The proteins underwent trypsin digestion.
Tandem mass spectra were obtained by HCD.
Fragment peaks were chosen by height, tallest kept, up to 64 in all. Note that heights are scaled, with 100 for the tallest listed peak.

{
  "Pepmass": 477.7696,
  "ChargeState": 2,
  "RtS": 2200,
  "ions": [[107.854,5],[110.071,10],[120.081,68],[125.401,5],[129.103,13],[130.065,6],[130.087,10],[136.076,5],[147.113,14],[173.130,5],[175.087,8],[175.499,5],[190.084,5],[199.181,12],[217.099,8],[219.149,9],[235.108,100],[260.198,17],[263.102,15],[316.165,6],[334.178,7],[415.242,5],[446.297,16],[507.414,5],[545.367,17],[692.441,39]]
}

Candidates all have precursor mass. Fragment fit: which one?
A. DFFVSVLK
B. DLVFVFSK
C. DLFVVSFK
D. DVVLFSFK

A fits best.

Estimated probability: 99%
Identified fragments: Imm-F 120.081 | y1-18 129.103 | y1-17 130.087 | y1 147.113 | a2 235.108 | y2 260.198 | b2 263.102 | internal-FVS-18 316.165 | internal-FVS 334.178 | y4 446.297 | y5 545.367 | y6 692.441